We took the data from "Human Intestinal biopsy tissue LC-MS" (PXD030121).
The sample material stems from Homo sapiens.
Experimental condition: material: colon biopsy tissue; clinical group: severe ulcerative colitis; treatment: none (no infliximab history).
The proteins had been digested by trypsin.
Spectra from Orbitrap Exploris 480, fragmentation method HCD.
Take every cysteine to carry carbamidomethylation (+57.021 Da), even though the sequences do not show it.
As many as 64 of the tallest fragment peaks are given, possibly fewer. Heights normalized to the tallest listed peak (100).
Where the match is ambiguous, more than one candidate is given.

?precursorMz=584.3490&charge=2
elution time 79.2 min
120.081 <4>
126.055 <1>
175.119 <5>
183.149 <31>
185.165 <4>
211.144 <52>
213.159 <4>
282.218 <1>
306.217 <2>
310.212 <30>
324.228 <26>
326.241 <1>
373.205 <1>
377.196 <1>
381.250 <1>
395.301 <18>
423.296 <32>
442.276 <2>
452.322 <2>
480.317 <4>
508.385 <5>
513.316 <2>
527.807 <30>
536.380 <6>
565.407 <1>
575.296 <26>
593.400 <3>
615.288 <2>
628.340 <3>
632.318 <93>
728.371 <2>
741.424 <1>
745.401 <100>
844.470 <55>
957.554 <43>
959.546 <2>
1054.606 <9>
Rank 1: LPLVLGPTAMR, 0.99
Modifications: none; Theoretical neutral mass: 1166.6846 Da; Explained intensity: 97%; Bonds covered: 8 of 10; Observed mass: 1166.683 Da; Termini: one end was not made by the enzyme; Residues the ladder does not order: P7-T8, A9-M10
Ions assigned: 175.12 (y1); 377.20 (y3); 575.30 (y5); 632.32 (y6); 745.40 (y7); 373.21 (y7(2+)); 844.47 (y8); 957.55 (y9); 1054.61 (y10); 527.81 (y10(2+)); 211.14 (b2); 324.23 (b3); 423.30 (b4); 536.38 (b5); 593.40 (b6); 615.29 (y6-NH3); 728.37 (y7-NH3); 306.22 (b3-H2O); 183.15 (a2); 395.30 (a4); 508.39 (a5); 565.41 (a6); 185.17 (int. LV-CO); 213.16 (int. LV); 310.21 (int. PLV); 326.24 (int. LVL); 480.32 (int. PLVLG)